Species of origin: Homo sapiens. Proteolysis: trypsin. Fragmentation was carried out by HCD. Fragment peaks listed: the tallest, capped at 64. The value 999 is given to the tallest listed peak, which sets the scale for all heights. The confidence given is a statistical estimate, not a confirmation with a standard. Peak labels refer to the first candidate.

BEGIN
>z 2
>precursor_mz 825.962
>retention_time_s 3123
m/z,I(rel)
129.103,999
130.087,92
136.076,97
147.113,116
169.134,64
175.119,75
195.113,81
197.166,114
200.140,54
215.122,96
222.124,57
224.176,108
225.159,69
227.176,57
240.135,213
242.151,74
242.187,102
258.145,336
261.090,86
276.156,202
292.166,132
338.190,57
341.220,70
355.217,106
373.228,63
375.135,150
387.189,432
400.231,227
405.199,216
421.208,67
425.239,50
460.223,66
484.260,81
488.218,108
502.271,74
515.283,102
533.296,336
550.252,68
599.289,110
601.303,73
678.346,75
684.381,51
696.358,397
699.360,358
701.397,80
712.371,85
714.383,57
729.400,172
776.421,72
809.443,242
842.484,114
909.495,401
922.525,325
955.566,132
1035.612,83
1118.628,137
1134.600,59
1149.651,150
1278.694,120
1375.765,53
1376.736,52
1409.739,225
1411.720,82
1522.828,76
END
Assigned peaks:
129.10  y1-18
387.19  y3-18
696.36  y5
533.30  y4
258.15  y2-18
922.53  y7
809.44  y6
1409.74  y11
405.20  y3
276.16  y2
729.40  b6
375.14  internal-MEN
1149.65  y9
1118.63  b9
955.57  b8
292.17  internal-YK
1278.69  y10
147.11  y1
842.48  b7
599.29  b5-17
224.18  b2-18
488.22  internal-LMEN
355.22  b3-18
515.28  y4-18
242.19  b2
136.08  immonium Y
130.09  y1-17
261.09  internal-ME
712.37  b6-17
1035.61  y8
484.26  b4-18
1522.83  y12
678.35  y5-18
502.27  b4
341.22  internal-NIL
225.16  b2-17
550.25  internal-YKEE
421.21  internal-YKE
373.23  b3
227.18  internal-IL
1375.77  b11
Candidate: KLMENILLYKEEK
How sure: firm, 99%
Molecular formula: C75H127N17O22S
Bonds covered: 12 of 12
Observed mass: 1649.909 Da
Order not fixed by the main ion series: none